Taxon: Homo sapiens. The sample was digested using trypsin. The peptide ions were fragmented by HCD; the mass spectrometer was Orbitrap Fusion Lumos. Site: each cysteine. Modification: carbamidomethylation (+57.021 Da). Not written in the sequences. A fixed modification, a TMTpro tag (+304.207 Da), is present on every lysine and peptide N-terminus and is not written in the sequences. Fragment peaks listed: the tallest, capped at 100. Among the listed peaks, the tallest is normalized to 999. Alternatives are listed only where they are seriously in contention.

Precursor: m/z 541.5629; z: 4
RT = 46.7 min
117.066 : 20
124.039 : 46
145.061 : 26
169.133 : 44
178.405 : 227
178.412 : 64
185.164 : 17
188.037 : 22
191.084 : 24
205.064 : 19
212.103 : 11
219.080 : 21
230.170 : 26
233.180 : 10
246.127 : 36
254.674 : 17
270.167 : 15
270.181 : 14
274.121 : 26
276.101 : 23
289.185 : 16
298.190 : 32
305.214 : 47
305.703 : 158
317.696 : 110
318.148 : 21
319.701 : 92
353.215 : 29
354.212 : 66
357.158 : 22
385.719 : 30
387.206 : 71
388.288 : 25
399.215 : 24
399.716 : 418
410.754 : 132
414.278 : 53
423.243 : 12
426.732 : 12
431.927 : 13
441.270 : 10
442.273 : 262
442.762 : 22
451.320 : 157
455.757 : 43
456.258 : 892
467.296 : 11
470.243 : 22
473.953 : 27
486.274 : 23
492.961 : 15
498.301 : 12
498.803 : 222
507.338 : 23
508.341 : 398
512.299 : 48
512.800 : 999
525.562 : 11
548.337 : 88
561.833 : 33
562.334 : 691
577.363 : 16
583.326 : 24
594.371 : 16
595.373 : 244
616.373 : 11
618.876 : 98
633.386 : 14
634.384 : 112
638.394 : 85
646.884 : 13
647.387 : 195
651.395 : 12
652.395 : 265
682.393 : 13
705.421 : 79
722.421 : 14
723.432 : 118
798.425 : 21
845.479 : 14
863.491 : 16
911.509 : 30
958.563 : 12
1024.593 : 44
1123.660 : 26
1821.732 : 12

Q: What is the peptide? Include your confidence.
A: HPVCLLVLGM[Oxidation]AGSGK - confident, 99%

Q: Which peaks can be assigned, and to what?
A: {"y1+": 451.320, "y2+": 508.341, "y2++": 254.674, "y3+": 595.373, "y3++": 298.190, "y4+": 652.395, "y5+": 723.432, "b1+": 442.273, "b2++": 270.167, "b3+": 638.394, "b3++": 319.701, "b4+": 798.425, "b4++": 399.716, "b5+": 911.509, "b5++": 456.258, "b6+": 1024.593, "b6++": 512.800, "b7+": 1123.660, "b7++": 562.334, "b8++": 618.876, "b9++": 647.387, "y3-H2O+": 577.363, "y3-H2O++": 289.185, "y4-H2O+": 634.384, "y4-H2O++": 317.696, "y5-H2O+": 705.421, "y5-H2O++": 353.215, "y6-H2O++": 426.732, "y7-CH4SO+": 863.491, "a1+": 414.278, "parent-CH4SO++++": 525.562, "int(GS-CO)": 117.066, "int(GS)": 145.061, "int(M[Oxidation]A-CO)": 191.084, "int(GM[Oxidation])": 205.064, "int(M[Oxidation]A)": 219.080, "int(CL-CO)": 246.127, "int(VLG)": 270.181, "int(CL)": 274.121, "int(GM[Oxidation]A)": 276.101, "int(LGM[Oxidation])": 318.148, "int(PVC)": 357.158, "int(CLL)": 387.206, "int(PVCL)": 470.243, "int(VCLL)": 486.274, "int(PVCLL)": 583.326, "int(PVCLLV)": 682.393, "tag ion": 305.214}

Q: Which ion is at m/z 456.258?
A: That's b5++ at m/z 456.258, in other words the first 5 residues (HPVCL), charge 2+.

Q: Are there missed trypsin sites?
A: No.